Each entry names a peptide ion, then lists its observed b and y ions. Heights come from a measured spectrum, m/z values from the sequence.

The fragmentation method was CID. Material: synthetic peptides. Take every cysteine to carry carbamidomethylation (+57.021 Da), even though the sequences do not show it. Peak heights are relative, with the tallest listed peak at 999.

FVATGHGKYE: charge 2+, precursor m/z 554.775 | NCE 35
247.1441  320 b2
311.1237  330 y2
317.1532  30 y5++
318.1812  120 b3
345.6639  60 y6++
396.1878  90 y7++
399.7165  30 b8++
419.2289  80 b4
431.7063  749 y8++
439.2187  70 y3
476.2504  70 b5
481.2405  999 y9++
496.2402  260 y4
613.3093  240 b6
633.2991  230 y5
670.3307  50 b7
690.3206  300 y6
791.3682  360 y7
798.4257  430 b8
862.4053  989 y8
961.4738  100 y9

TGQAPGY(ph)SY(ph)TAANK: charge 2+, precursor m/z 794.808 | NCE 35
287.1350  60 b3
332.1928  20 y3
358.1721  150 b4
403.2299  20 y4
455.2249  40 b5
504.2776  30 y5
512.2463  70 b6
539.1881  10 y8++
567.6989  30 y9++
616.2252  280 y10++
651.7438  220 y11++
715.7731  70 y12++
744.2838  60 y13++
747.3073  80 y6
755.2760  130 b7
834.3394  70 y7
1077.3690  20 y8
1085.3376  30 b9
1134.3905  60 y9
1231.4432  999 y10
1302.4803  140 y11
1328.4596  20 b12
1442.5026  20 b13

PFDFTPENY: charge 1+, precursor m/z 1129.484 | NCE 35
360.1554  170 b3
425.1667  30 y3
507.2238  80 b4
522.2195  999 y4
608.2715  729 b5
623.2672  30 y5
705.3243  40 b6
834.3668  230 b7
885.3625  30 y7
948.4098  470 b8

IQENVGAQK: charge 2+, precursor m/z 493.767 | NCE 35
242.1499  290 b2
275.1714  20 y2
346.2085  30 y3
371.1925  70 b3
403.2299  200 y4
437.2249  240 y8++
485.2354  270 b4
502.2984  40 y5
584.3038  60 b5
616.3413  140 y6
712.3624  10 b7
745.3839  999 y7
840.4210  20 b8
873.4424  50 y8

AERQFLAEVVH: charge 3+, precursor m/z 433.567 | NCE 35
156.0768  60 y1
201.0870  40 b2
242.1317  10 y4++
243.1270  10 b4++
255.1452  30 y2
277.6503  180 y5++
316.6612  100 b5++
334.1923  80 y6++
354.2136  170 y3
357.1881  50 b3
373.2032  799 b6++
407.7265  30 y7++
408.7218  260 b7++
473.2431  90 b8++
483.2562  300 y4
485.2467  60 b4
522.7773  100 b9++
549.8063  90 y9++
554.2933  999 y5
572.3115  30 b10++
614.3276  10 y10++
632.3151  130 b5
667.3774  70 y6
745.3992  90 b6
816.4363  20 b7